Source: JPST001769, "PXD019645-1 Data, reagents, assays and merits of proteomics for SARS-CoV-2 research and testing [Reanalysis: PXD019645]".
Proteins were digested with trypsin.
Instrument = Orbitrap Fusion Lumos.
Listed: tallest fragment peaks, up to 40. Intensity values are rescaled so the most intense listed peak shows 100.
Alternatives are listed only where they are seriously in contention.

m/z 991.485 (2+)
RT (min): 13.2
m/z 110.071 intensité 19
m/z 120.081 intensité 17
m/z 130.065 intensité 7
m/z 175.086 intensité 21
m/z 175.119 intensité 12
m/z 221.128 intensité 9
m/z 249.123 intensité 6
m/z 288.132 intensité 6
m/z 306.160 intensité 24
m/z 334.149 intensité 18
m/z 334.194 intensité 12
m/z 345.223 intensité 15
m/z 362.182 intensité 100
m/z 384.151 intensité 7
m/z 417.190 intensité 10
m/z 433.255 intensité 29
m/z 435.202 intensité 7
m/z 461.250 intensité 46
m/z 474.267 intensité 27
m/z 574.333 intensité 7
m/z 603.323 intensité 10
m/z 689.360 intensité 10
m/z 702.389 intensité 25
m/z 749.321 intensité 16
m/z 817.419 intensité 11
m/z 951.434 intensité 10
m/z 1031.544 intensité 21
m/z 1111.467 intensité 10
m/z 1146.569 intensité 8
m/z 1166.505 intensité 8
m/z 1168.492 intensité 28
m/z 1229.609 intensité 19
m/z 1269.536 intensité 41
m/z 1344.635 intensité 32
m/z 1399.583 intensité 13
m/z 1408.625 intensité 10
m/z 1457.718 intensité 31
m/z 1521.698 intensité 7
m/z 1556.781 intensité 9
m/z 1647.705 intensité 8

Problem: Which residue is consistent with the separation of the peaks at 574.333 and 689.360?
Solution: Gap 115.027: aspartate (D), residue mass 115.027.

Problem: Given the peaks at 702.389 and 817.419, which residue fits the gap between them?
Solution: That is a gap of 115.030, so it matches aspartate (D) (residue mass 115.027).

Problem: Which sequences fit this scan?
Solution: [-17.0265]-QIHVIDM[+15.9949]DTIDVSNLNR
How sure: confident, 99%
Also possible: n/a

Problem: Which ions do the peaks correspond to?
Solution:
H immonium	110.071
y1	175.119
b3	362.182
a4	433.255
b4	461.250
b5	574.333
y5	603.323
b6	689.360
y6	702.389
y7	817.419
b8	951.434
y9	1031.544
y10	1146.569
y11-CH4SO	1229.609
y12-CH4SO	1344.635
y12	1408.625
y13-CH4SO	1457.718
y13	1521.698
y14-CH4SO	1556.781